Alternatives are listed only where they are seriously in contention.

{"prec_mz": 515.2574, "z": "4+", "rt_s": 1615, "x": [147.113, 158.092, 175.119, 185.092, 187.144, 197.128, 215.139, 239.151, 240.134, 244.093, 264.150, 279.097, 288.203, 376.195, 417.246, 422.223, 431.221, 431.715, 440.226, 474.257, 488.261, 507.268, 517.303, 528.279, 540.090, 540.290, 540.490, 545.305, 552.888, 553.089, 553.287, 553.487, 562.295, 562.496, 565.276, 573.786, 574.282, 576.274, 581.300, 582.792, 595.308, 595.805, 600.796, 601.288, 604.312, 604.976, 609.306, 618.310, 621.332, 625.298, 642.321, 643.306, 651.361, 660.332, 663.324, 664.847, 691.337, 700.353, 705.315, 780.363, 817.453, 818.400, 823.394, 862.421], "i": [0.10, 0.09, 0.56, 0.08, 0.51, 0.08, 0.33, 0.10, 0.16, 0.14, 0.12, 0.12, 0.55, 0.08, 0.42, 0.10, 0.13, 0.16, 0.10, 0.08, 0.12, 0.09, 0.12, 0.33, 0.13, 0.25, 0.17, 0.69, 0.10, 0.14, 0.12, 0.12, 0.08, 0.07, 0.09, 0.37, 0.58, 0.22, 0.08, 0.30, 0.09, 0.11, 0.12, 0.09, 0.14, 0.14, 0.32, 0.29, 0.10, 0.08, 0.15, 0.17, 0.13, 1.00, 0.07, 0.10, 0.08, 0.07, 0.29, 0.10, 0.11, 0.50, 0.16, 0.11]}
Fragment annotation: 175.119 [y1 +R], 288.203 [y2 +I], 417.246 [y3 +E], 545.305 [y4 +Q], 660.332 [y5 +D], 823.394 [y6 +Y], 601.288 [y16^3], 376.195 [b7^2], 440.226 [b8^2 +Q], 582.792 [b11^2 +LGD], 618.310 [b12^2 +A], 158.092 [y1-NH3], 528.279 [y4-NH3], 264.150 [y4-H2O^2], 642.321 [y5-H2O], 643.306 [y5-NH3], 239.151 [b2-H2O], 240.134 [b2-NH3], 663.324 [b6-NH3], 862.421 [b8-NH3], 431.221 [b8-H2O^2], 431.715 [b8-NH3^2], 573.786 [b11-H2O^2], 574.282 [b11-NH3^2], 609.306 [b12-H2O^2], 244.093 [internal-DQ], 279.097 [internal-YD]
Best match: QKQASHAQLGDAYDQEIR (prob. 99%)
Modifications: none
Calculated monoisotopic mass: 2056.9926 Da
Bonds covered: 10 of 17
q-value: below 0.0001
Measured neutral mass: 2057.000 Da
Stretches of unproven order: Q1-K2, Q3-A7, L9-D11

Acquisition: Species listed for the study: Homo sapiens and Mus musculus. Recorded for this sample: strain: hiPSC-derived induced neurons; material: induced neurons; time: 3 weeks; extract: postsynaptic density fraction. Enzymatic digestion was performed using trypsin. The instrument was Q Exactive, and the fragmentation method was HCD.